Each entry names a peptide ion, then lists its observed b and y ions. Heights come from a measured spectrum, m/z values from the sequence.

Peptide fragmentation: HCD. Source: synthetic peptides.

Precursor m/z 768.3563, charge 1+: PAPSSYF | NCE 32
166.086 4 y1
169.097 21 b2
329.150 13 y2
353.182 10 b4
416.182 5 y3
440.214 9 b5
503.214 5 y4
600.266 100 y5
603.277 9 b6
671.304 14 y6

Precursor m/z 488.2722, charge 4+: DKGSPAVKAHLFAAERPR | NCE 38
175.119 15 y1
214.640 6 y3²⁺
244.129 8 b2
272.172 16 y2
279.161 1 y4²⁺
301.151 10 b3
350.198 5 y6²⁺
366.205 26 y9³⁺
388.183 10 b4
389.884 7 y10³⁺
423.733 26 y7²⁺
428.273 11 y3
432.583 13 y11³⁺
465.605 9 y12³⁺
480.275 50 y8²⁺
489.284 13 y13³⁺
496.270 2 b10²⁺
521.635 57 y14³⁺
548.804 60 y9²⁺
550.646 8 y15³⁺
556.273 8 b6
557.315 4 y4
569.653 8 y16³⁺
584.323 100 y10²⁺
628.353 8 y5
648.370 82 y11²⁺
655.341 5 b7
697.904 49 y12²⁺
699.390 15 y6
733.423 45 y13²⁺
781.949 23 y14²⁺
825.465 3 y15²⁺
846.458 23 y7
959.542 12 y8
1096.601 3 y9

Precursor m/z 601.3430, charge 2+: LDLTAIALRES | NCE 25
106.050 2 y1
229.118 39 b2
235.092 5 y2
342.202 28 b3
380.222 1 y7²⁺
391.194 28 y3
430.745 2 y8²⁺
443.250 25 b4
484.300 7 b9²⁺
487.287 13 y9²⁺
504.278 41 y4
514.287 36 b5
548.822 7 b10²⁺
575.315 100 y5
627.371 14 b6
688.399 89 y6
698.408 8 b7
759.436 74 y7
811.492 2 b8
860.484 56 y8
967.594 8 b9
973.568 19 y9
1088.595 9 y10
1096.636 1 b10

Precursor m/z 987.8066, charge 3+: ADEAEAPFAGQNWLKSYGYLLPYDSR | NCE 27
175.119 2 y1
187.071 16 b2
262.151 28 y2
316.114 29 b3
319.151 1 y5²⁺
377.178 2 y3
387.151 21 b4
516.194 20 b5
540.241 1 y4
587.231 19 b6
637.294 53 y5
684.284 2 b7
731.372 4 y12²⁺
750.378 17 y6
787.914 1 y13²⁺
831.352 2 b8
863.462 10 y7
902.389 3 b9
937.975 2 y15²⁺
1002.005 1 y16²⁺
1026.526 5 y8
1030.515 13 y17²⁺
1066.034 9 y18²⁺
1083.547 18 y9
1139.568 4 y19²⁺
1188.095 100 y20²⁺
1223.613 31 y21²⁺
1246.610 5 y10
1288.134 11 y22²⁺
1323.653 5 y23²⁺
1333.642 12 y11
1461.737 5 y12
1574.821 3 y13
1760.901 1 y14

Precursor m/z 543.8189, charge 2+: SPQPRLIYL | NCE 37
132.102 14 y1
185.092 12 b2
283.656 5 b5²⁺
295.165 18 y2
313.151 5 b3
339.221 5 y5²⁺
340.198 5 b6²⁺
396.740 1 b7²⁺
478.272 3 b8²⁺
566.305 14 b5
677.434 8 y5
679.389 27 b6
774.487 100 y6
792.473 30 b7
902.546 25 y7
955.536 6 b8
999.599 3 y8

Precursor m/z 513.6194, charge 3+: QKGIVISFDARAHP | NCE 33
116.071 100 y1
253.130 4 y2
257.161 2 b2
276.156 36 y5²⁺
314.182 3 b3
407.204 5 y7²⁺
427.266 2 b4
450.720 24 y8²⁺
480.268 4 y4
507.262 28 y9²⁺
526.335 4 b5
551.305 19 y5
556.796 31 y10²⁺
613.338 3 y11²⁺
641.849 25 y12²⁺
643.864 2 b12²⁺
666.332 22 y6
705.896 4 y13²⁺
712.394 14 b13²⁺
813.400 18 y7
900.432 50 y8
1013.516 14 y9
1112.585 3 y10

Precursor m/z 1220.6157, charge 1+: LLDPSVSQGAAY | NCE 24
342.202 1 b3
381.177 4 y4
509.235 12 y5
526.287 2 b5
596.267 62 y6
625.356 43 b6
695.336 9 y7
712.388 20 b7
782.368 2 y8
840.446 47 b8
879.421 82 y9
897.468 22 b9
968.505 85 b10
994.448 31 y10
1039.542 100 b11

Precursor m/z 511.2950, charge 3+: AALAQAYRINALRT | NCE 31
143.081 11 b2
256.166 12 b3
327.203 2 b4
422.262 2 y7²⁺
503.793 8 y8²⁺
539.312 23 y9²⁺
574.331 2 y5
603.341 56 y10²⁺
638.860 100 y11²⁺
695.402 63 y12²⁺
730.920 11 y13²⁺

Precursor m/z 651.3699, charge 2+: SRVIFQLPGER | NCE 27
175.119 99 y1
244.140 36 b2
343.209 12 b3
456.293 8 b4
458.236 79 y4
571.320 30 y5
699.378 33 y6
731.420 28 b6
844.504 100 b7
846.447 58 y7
959.531 42 y8
1058.599 81 y9
1127.621 92 b10

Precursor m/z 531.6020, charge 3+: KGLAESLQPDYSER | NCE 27
175.119 5 y1
186.124 10 b2
293.663 3 b6²⁺
299.208 10 b3
304.162 3 y2
350.205 5 b7²⁺
370.245 5 b4
383.672 76 y6²⁺
391.194 9 y3
414.235 3 b8²⁺
462.761 3 b9²⁺
499.287 7 b5
504.243 27 y8²⁺
547.759 16 y9²⁺
554.257 21 y4
586.320 39 b6
669.284 13 y5
699.404 42 b7
766.337 100 y6
827.462 18 b8
894.395 25 y7
1007.479 8 y8
1094.511 4 y9

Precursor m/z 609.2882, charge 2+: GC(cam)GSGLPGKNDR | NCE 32
175.119 10 y1
218.059 10 b2
275.081 4 b3
343.683 10 y6²⁺
362.113 2 b4
400.225 2 y7²⁺
404.189 4 y3
419.134 4 b5
428.735 1 y8²⁺
472.251 3 y9²⁺
500.762 11 y10²⁺
532.218 4 b6
580.777 5 y11²⁺
589.305 5 y5
686.358 100 y6
799.442 4 y7
856.464 13 y8
943.496 6 y9
1000.517 23 y10
1043.458 1 b11